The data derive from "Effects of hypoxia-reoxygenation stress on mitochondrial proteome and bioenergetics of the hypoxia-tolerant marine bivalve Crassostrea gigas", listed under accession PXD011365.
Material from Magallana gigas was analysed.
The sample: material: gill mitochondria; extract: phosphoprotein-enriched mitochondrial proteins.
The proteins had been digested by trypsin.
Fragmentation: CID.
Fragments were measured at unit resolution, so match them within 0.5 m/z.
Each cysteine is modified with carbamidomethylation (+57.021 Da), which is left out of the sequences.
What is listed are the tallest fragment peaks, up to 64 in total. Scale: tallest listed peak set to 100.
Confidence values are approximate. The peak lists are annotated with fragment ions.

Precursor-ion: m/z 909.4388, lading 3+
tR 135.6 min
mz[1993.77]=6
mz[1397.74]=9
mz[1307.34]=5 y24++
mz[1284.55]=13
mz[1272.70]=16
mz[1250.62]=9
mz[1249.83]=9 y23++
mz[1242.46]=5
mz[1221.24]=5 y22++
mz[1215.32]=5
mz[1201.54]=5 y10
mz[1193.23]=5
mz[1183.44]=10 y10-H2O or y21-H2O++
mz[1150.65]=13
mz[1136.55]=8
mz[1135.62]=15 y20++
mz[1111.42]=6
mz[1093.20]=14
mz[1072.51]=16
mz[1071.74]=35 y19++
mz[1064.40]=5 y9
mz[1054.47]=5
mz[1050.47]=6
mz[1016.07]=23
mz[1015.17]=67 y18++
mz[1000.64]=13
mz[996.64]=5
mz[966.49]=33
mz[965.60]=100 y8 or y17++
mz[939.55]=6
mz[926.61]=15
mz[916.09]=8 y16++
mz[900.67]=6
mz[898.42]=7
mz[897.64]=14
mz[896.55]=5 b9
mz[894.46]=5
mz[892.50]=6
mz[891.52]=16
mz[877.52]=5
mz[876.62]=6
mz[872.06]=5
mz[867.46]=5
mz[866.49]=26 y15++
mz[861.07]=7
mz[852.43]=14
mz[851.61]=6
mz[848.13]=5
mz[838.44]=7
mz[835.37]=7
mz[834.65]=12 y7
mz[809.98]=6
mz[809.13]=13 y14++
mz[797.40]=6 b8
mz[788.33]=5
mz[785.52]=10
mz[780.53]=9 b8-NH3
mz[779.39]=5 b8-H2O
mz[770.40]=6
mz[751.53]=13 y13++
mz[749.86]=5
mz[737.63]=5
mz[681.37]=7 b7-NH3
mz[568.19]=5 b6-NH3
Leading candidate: LDGGNQLVVVDDANDHVMSVWDLSK, very high
Explained intensity: 48% | Cleavages seen: 14 of 24 | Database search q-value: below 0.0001 | Species: Magallana gigas | Precursor neutral mass: 2725.295 Da | Order taken from the database: G4-N5, A13-D15, V17-M18, S19-K25